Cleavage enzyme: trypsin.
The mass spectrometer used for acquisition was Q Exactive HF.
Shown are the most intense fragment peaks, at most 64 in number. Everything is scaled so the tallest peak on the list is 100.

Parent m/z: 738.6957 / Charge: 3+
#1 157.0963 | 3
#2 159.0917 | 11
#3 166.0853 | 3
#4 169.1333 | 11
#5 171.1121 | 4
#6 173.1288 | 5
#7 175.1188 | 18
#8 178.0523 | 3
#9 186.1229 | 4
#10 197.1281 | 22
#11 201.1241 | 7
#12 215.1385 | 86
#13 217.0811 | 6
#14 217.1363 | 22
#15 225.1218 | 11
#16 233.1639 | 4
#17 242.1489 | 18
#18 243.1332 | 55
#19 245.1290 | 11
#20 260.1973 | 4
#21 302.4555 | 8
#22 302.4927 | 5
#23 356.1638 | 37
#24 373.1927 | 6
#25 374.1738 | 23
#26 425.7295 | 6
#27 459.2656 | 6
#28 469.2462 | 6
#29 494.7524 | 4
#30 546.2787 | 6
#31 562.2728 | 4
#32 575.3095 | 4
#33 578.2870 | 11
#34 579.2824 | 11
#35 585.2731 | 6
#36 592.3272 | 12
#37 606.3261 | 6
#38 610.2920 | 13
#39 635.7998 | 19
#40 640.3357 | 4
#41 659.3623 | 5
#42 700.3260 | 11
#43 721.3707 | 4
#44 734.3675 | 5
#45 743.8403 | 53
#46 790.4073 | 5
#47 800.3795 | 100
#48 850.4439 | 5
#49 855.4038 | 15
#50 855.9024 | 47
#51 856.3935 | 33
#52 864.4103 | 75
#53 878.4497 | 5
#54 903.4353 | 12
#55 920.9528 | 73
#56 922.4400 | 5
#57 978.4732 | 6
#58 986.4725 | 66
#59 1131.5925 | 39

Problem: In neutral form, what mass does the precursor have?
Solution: Computed: 2213.065 Da. Method: (m/z − 1.00728) × 3.

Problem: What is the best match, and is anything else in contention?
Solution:
#1 ELMLQLSEFLC[+57.0215]EEFRNR (confidence 0.99)

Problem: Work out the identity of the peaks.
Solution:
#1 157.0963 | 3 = unknown
#2 159.0917 | 11 = unknown
#3 166.0853 | 3 = unknown
#4 169.1333 | 11 = unknown
#5 171.1121 | 4 = unknown
#6 173.1288 | 5 = int LS-CO
#7 175.1188 | 18 = y(1)
#8 178.0523 | 3 = unknown
#9 186.1229 | 4 = unknown
#10 197.1281 | 22 = unknown
#11 201.1241 | 7 = int LS
#12 215.1385 | 86 = a(2)
#13 217.0811 | 6 = int SE
#14 217.1363 | 22 = int LM-CO
#15 225.1218 | 11 = b(2)-H2O
#16 233.1639 | 4 = unknown
#17 242.1489 | 18 = int LQ
#18 243.1332 | 55 = b(2)
#19 245.1290 | 11 = int LM
#20 260.1973 | 4 = unknown
#21 302.4555 | 8 = unknown
#22 302.4927 | 5 = unknown
#23 356.1638 | 37 = b(3)-H2O
#24 373.1927 | 6 = int MLQ
#25 374.1738 | 23 = b(3)
#26 425.7295 | 6 = unknown
#27 459.2656 | 6 = unknown
#28 469.2462 | 6 = b(4)-H2O
#29 494.7524 | 4 = unknown
#30 546.2787 | 6 = unknown
#31 562.2728 | 4 = y(8)++
#32 575.3095 | 4 = y(4)-NH3
#33 578.2870 | 11 = unknown
#34 579.2824 | 11 = unknown
#35 585.2731 | 6 = unknown
#36 592.3272 | 12 = y(4)
#37 606.3261 | 6 = unknown
#38 610.2920 | 13 = unknown
#39 635.7998 | 19 = y(9)++
#40 640.3357 | 4 = unknown
#41 659.3623 | 5 = unknown
#42 700.3260 | 11 = y(10)++
#43 721.3707 | 4 = y(5)
#44 734.3675 | 5 = unknown
#45 743.8403 | 53 = y(11)++
#46 790.4073 | 5 = unknown
#47 800.3795 | 100 = y(12)++
#48 850.4439 | 5 = unknown
#49 855.4038 | 15 = y(13)-H2O++
#50 855.9024 | 47 = y(13)-NH3++
#51 856.3935 | 33 = unknown
#52 864.4103 | 75 = y(13)++
#53 878.4497 | 5 = unknown
#54 903.4353 | 12 = unknown
#55 920.9528 | 73 = y(14)++
#56 922.4400 | 5 = unknown
#57 978.4732 | 6 = unknown
#58 986.4725 | 66 = y(15)++
#59 1131.5925 | 39 = unknown

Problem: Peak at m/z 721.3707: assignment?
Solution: For m/z 721.3707, the assignment is y(5): the last 5 residues (EFRNR), charge 1+.